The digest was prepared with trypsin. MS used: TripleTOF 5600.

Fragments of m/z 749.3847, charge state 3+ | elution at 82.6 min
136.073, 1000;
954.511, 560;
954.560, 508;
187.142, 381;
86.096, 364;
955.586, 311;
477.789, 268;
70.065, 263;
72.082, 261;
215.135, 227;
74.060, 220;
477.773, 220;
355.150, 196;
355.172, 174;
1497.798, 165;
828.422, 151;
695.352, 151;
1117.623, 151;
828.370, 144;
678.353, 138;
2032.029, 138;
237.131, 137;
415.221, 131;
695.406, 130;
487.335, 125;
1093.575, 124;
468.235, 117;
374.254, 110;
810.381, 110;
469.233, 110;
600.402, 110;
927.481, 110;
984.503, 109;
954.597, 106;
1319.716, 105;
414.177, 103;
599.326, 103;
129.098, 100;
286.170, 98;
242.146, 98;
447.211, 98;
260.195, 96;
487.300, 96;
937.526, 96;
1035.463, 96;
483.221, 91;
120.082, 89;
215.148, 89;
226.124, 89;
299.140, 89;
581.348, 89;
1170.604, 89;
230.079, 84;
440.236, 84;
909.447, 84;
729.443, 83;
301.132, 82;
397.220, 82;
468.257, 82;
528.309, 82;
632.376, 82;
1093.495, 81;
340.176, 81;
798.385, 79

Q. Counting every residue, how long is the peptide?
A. Length: 20 residues.

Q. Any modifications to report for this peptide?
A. No, none.

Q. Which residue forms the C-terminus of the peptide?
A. Lysine (K)

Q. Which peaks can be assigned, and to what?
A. immonium P 70.065, immonium V 72.082, y1++ 74.060, immonium L/I 86.096, immonium Y 136.073, a2 187.142, b2 215.135, int ND 230.079, y2 260.195, b3 286.170, y3 374.254, b4-H2O 397.220, b4 415.221, y8++ 477.789, y4 487.335, b5 528.309, b6-H2O 581.348, b6 599.326, y5 600.402, b7-H2O 695.352, y6 729.443, b8-H2O 810.381, b8 828.422, b9-H2O 909.447, b9 927.481, y8-NH3 937.526, y8 954.560, y9 1117.623, y11 1319.716, y18 2032.029

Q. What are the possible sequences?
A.
1. TLAELANDVTTYPQELLNIK (very high)

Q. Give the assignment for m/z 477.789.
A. You are looking at y8++ at m/z 477.789, which corresponds to the last 8 residues (PQELLNIK), charge 2+.